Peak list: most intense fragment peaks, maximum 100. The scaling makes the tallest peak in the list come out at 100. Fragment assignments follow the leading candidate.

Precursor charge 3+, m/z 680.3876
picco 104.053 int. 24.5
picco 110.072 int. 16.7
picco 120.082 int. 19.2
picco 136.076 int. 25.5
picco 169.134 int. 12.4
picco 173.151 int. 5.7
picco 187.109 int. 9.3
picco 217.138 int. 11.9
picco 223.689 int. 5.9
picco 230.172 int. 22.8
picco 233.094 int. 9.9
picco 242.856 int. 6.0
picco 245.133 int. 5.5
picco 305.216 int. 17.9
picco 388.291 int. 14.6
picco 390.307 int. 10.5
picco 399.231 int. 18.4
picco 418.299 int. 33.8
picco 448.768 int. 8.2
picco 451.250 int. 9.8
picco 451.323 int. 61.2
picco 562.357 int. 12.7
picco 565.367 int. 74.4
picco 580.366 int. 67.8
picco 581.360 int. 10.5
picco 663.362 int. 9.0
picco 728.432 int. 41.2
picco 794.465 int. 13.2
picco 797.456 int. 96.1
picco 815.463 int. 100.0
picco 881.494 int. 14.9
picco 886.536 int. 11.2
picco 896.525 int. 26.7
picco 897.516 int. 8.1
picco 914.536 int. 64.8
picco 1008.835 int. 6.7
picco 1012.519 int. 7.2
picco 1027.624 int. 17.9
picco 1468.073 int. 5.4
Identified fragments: y1 +K[+304.2071] at 451.323, y2 +E at 580.366, y4 +DV at 794.465, y5 +S at 881.494, y6 +M at 1012.519, b1 +[+304.2071]-L at 418.299, b2 +F at 565.367, b3 +Y at 728.432, b4 +S at 815.463, b5 +V at 914.536, b6 +L at 1027.624, y2-H2O at 562.357, b4-H2O at 797.456, b5-H2O at 896.525, a1 at 390.307, a5 at 886.536, internal-SV at 187.109, internal-LM-CO at 217.138, internal-LM at 245.133, immonium M at 104.053, immonium F at 120.082, immonium Y at 136.076, tag ion at 305.216
Match: [+304.2071]-LFYSVLMSDVEK[+304.2071], secure, 99%
Formula: C82[13C]14H153N15[15N]4O26S; Calculated monoisotopic mass: 2038.1306 Da; Matched intensity: 82%; Bond coverage: 10 of 11; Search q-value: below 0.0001; Protein: NADP-dependent malic enzyme (Me1, P06801); Residues: 85-96; Species: Mus musculus; Residues the ladder does not order: D9-V10

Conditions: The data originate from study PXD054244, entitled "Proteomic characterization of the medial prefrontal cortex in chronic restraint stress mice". The sample comes from Mus musculus. Recorded for this sample: material: medial prefrontal cortex. Enzyme: trypsin. These spectra were measured on Orbitrap Fusion Lumos.